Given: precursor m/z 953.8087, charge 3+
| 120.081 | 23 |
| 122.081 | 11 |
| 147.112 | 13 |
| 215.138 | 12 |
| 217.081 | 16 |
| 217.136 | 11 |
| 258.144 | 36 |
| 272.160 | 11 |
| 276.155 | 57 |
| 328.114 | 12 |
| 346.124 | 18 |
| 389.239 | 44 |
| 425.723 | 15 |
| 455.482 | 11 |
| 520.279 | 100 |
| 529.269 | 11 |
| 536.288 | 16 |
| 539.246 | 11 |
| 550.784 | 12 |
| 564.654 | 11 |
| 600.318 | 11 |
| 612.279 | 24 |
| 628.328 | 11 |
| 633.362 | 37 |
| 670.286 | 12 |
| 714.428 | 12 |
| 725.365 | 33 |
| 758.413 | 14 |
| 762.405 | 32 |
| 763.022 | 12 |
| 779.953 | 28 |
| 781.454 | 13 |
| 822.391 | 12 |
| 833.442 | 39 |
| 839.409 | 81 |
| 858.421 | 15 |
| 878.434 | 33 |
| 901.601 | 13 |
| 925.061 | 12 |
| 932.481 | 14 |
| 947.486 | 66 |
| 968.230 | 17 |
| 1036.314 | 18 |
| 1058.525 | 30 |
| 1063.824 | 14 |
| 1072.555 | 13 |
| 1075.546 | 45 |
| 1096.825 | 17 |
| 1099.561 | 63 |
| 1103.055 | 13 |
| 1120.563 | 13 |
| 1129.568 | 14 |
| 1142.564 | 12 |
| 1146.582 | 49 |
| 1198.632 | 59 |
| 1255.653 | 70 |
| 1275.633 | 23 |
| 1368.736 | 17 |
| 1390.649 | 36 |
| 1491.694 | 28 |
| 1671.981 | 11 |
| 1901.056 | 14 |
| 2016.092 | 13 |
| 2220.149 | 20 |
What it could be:
1. IMTEHLNIFVGLTDEAQNAEIMIEK - 90%
Modifications: none; Molecular formula: C125H203N31O41S2; Precursor mass error: -5.3 ppm; Share of listed intensity explained: 70%; Cleavages seen: 19 of 24; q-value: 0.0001; From protein: DNA-directed RNA polymerase subunit alpha (rpoA, P66705); Residues: 216-240; Stretches of unproven order: I1-H5, I8-F9
Identified fragments: 520.279 y4 | 839.409 b7 | 1255.653 b11 | 947.486 y8 | 1099.561 b9 | 1198.632 b10 | 276.155 y2 | 1146.582 y10 | 1075.546 y9 | 389.239 y3 | 833.442 y7 | 633.362 y5 | 258.144 y2-18 | 1390.649 y12 | 725.365 b6 | 762.405 y6 | 1058.525 y9-17 | 1491.694 y13 | 612.279 b5 | 120.081 immonium F | 1275.633 y11 | 346.124 internal TDE | 1368.736 b12 | 217.081 internal TD | 147.112 y1 | 328.114 internal TDE-18 | 215.138 internal LT | 529.269 y9-18^2 | 628.328 b11^2 | 217.136 a2 | 272.160 internal GLT

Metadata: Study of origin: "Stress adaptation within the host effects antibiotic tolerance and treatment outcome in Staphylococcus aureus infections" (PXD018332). Organism of origin: Staphylococcus aureus. Sample conditions: extract: insoluble protein fraction, trypsin digest. Protease: trypsin. Tandem mass spectra were obtained on Q Exactive.